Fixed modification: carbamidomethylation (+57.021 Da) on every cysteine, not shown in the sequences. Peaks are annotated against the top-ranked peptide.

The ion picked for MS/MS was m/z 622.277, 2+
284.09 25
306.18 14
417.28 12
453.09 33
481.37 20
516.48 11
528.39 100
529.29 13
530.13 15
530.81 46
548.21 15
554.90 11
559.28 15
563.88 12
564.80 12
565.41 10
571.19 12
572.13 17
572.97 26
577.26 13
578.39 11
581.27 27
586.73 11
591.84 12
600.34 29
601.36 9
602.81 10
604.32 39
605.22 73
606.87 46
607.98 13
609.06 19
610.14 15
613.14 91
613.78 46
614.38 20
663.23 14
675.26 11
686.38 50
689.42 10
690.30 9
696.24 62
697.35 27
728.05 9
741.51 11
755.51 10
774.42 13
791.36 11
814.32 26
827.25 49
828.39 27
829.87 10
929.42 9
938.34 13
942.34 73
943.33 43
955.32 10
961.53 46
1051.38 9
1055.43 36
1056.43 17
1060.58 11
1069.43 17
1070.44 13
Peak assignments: b3-H2O (284.09); y2 (306.18); b4 (417.28); y3 (453.09); y8²⁺ (528.39); b5-H2O (530.13); b5 (548.21); y4 (581.27); precursor-H2O²⁺ (613.14); b6 (663.23); y5 (696.24); y5 iso1 (697.35); b7 (791.36); y6 (827.25); y6 iso1 (828.39); b8 (938.34); y7 (942.34); y7 iso1 (943.33); b9-H2O (1051.38); y8 (1055.43); y8 iso1 (1056.43); b9 (1069.43); b9 iso1 (1070.44)
Assignment: STLDMDQFMR
Match probability: 0.99
Mods: none
Molecular formula: C51H82N14O18S2
Share of listed intensity explained: 48%
Bond coverage: 8 of 9
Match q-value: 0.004
Protein match: Transforming growth factor beta-2 proprotein (TGFB2, P61812)
Protein's organism: Homo sapiens
Precursor neutral mass: 1242.539 Da
Peptide ends: one end was not made by the enzyme
Order taken from the database: S1-T2

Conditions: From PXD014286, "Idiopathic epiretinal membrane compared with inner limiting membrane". The sample was taken from Homo sapiens. The study compares the proteome of epiretinal membranes from patients with idiopathic epiretinal membrane against the inner limiting membrane from patients with idiopathic macular hole, using label-free nLC-MS/MS. Recorded for this sample: material: epiretinal membrane; clinical group: idiopathic epiretinal membrane. Proteins were proteolysed with trypsin. The fragmentation method was CID, and the measurements were made on Orbitrap Fusion. Fragment masses are of low resolution, good to about 0.5 m/z.